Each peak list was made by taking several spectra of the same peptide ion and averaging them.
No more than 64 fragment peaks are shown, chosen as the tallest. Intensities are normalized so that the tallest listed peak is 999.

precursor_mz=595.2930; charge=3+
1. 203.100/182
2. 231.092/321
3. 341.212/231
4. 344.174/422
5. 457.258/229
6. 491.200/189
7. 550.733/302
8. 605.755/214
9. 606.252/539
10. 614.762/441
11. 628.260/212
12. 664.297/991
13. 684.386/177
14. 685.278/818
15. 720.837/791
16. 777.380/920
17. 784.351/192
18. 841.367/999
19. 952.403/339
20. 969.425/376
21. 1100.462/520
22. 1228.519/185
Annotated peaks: y4+ 491.200; y5+ 628.260; y6+ 685.278; y7+ 784.351; y8+ 841.367; y9+ 969.425; y10+ 1100.462; y10++ 550.733; y11+ 1228.519; y11++ 614.762; y12++ 664.297; y13++ 720.837; y14++ 777.380; b2+ 231.092; b3+ 344.174; b4+ 457.258; b6+ 684.386; y9-NH3+ 952.403; y11-H2O++ 605.755; y11-NH3++ 606.252; a2+ 203.100; internal LVQ 341.212
Assignment: TELLVQMQGVGHNDDK, confident
PTMs: none
Calculated mass: 1782.8570 Da
Explained intensity: 100%
Residues whose order the peaks leave open: T1-E2, N13-K16

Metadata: The biological material was derived from Zea mays. Fragmentation used: CID.